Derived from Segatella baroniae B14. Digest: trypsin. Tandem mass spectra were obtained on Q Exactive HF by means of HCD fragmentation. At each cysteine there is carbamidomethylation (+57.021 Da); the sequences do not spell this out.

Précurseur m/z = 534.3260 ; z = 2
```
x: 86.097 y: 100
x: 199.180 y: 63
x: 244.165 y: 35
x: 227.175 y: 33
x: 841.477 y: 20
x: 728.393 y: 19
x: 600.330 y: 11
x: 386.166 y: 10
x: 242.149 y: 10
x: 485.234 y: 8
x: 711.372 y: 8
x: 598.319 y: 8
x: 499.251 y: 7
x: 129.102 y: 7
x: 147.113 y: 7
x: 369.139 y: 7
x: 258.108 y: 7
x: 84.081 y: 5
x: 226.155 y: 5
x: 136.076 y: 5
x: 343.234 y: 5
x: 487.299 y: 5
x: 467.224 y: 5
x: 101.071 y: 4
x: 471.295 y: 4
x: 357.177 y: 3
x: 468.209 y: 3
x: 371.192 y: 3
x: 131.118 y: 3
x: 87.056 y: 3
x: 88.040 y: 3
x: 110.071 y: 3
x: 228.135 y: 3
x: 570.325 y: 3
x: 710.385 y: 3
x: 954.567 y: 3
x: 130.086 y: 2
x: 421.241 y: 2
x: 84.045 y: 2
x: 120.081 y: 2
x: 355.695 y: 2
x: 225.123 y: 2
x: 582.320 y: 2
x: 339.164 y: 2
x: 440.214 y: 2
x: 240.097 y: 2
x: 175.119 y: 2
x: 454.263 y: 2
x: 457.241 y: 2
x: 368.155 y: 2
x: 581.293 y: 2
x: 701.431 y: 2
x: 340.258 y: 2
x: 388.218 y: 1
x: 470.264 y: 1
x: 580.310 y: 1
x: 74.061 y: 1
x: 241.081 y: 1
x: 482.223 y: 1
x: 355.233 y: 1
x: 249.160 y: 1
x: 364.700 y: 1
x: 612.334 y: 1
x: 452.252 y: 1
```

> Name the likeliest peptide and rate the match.
LLIQEQVPK, confident, 99%

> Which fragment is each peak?
immonium E-H2O 84.045 | immonium K-NH3 84.081 | immonium L/I 86.097 | immonium Q 101.071 | y1-H2O+ 129.102 | y1-NH3+ 130.086 | y1+ 147.113 | a2+ 199.180 | y2-H2O+ 226.155 | b2+ 227.175 | internal QV 228.135 | internal QE-H2O 240.097 | internal IQ 242.149 | y2+ 244.165 | internal QE 258.108 | internal EQV-H2O 339.164 | b3+ 340.258 | y3+ 343.234 | internal LIQ 355.233 | y6-H2O++ 355.695 | internal EQV 357.177 | y6++ 364.700 | internal QEQ-H2O 368.155 | internal IQE 371.192 | internal QEQ 386.166 | y7++ 421.241 | y4-NH3+ 454.263 | y4+ 471.295 | internal QEQV 485.234 | internal IQEQ 499.251 | y5-H2O+ 582.320 | y5+ 600.330 | y6-H2O+ 710.385 | y6-NH3+ 711.372 | y6+ 728.393 | y7+ 841.477 | y8+ 954.567

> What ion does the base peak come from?
The ion at m/z 86.097 is immonium L/I, corresponding to the immonium ion of leucine or isoleucine.